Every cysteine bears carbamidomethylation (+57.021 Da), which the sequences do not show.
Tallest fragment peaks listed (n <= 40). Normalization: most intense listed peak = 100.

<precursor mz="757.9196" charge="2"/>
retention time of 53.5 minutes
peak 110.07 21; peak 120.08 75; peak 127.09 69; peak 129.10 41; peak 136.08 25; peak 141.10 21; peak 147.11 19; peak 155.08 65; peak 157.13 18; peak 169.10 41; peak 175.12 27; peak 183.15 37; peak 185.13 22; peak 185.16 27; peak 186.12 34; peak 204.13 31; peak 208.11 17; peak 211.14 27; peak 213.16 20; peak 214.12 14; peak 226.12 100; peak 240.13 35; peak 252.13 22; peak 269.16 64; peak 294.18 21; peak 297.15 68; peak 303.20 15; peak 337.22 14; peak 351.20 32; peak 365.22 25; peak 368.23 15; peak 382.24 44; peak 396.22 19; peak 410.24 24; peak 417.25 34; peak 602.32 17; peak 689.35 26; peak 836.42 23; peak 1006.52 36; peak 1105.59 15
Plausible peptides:
1. GPAALVGIFSGQNVGK 80%
2. GPAALVGLFSGQNVGK 15%
The sequence fits with Ile and with Leu.
Observed mass: 1513.825 Da
Peaks accounted for under the best match:
120.08  imm. F
127.09  a2+
129.10  y1-H2O+
141.10  internal PA-CO
147.11  y1+
155.08  b2+
157.13  internal AL-CO
169.10  internal PA
185.13  internal AL
185.16  internal LV-CO
186.12  y2-H2O+
204.13  y2+
208.11  b3-H2O+
213.16  internal LV
214.12  internal NV
226.12  b3+
240.13  internal PAA
269.16  a4+
297.15  b4+
303.20  y3+
382.24  a5+
410.24  b5+
417.25  y4+
602.32  y6+
689.35  y7+
836.42  y8+
1006.52  y10+
1105.59  y11+

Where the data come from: Digest: trypsin. Fragmentation | HCD.